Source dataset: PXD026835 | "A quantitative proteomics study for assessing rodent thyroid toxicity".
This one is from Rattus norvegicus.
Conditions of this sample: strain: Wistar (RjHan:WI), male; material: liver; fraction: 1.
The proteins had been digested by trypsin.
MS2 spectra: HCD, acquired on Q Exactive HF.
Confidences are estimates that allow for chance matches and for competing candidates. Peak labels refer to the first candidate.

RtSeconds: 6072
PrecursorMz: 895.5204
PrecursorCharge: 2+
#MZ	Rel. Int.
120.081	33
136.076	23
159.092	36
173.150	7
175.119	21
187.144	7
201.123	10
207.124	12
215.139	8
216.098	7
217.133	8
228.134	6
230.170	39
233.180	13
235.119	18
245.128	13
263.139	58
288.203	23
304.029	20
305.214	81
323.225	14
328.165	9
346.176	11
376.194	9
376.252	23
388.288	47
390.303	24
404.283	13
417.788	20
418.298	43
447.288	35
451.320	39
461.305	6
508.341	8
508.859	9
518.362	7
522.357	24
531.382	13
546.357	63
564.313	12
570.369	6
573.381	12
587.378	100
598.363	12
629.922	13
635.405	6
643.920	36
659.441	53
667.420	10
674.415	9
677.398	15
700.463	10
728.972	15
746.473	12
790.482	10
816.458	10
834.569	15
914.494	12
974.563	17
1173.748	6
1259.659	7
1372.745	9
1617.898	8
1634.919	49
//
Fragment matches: y1 at 175.119 | y2 at 288.203 | intact tag at 305.214 | a1 at 390.303 | b1 at 418.298 | b2 at 531.382 | b4 at 746.473 | y7 at 816.458 | y11 at 1259.659 | y12 at 1372.745
Best candidate: (+304.21)-LITNVESQLAEIR (good)
PTMs: a TMTpro tag on the N-terminus
Chemical formula: C72[13C]7H137N19[15N]2O25
Calculated mass: 1789.0270 Da
Share of listed intensity explained: 18%
Bond coverage: 6 of 12
Measured neutral mass: 1789.026 Da